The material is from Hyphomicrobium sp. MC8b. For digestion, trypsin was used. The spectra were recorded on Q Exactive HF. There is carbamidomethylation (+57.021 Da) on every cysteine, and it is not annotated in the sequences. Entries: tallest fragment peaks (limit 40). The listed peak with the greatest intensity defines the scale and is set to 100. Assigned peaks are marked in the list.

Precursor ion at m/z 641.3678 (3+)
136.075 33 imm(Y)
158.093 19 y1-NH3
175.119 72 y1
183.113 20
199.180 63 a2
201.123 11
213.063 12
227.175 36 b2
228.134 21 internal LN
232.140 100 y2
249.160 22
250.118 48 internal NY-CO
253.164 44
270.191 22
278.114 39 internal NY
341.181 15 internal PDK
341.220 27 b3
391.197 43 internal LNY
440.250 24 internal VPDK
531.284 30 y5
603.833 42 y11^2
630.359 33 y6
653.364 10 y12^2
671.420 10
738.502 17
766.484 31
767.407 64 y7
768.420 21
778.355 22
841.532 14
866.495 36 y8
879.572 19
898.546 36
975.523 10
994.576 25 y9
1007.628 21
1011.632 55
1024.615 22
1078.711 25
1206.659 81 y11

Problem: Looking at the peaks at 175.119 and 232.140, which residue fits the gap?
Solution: Measured gap 57.021 versus residue mass 57.021: a match to glycine (G).

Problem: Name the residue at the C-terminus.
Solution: Arginine, symbol R.

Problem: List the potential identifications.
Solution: LLNYIVPDKVHVLADGR
Probability correct: 99%
Could also be: none close

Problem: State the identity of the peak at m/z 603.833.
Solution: The ion y11^2 accounts for m/z 603.833: the last 11 residues (PDKVHVLADGR), charge 2+.

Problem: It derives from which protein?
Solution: Fe-S cluster assembly ATP-binding protein (SAMN04488557_0945, A0A1I7N0J2, Hyphomicrobium facile), residues 209 to 225; it is shared, with other genes numbering 1.

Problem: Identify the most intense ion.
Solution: It is y2 at m/z 232.140: the last 2 residues (GR), charge 1+.

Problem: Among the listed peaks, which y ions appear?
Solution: y1, y2, y5, y6, y7, y8, y9, y11 and y12.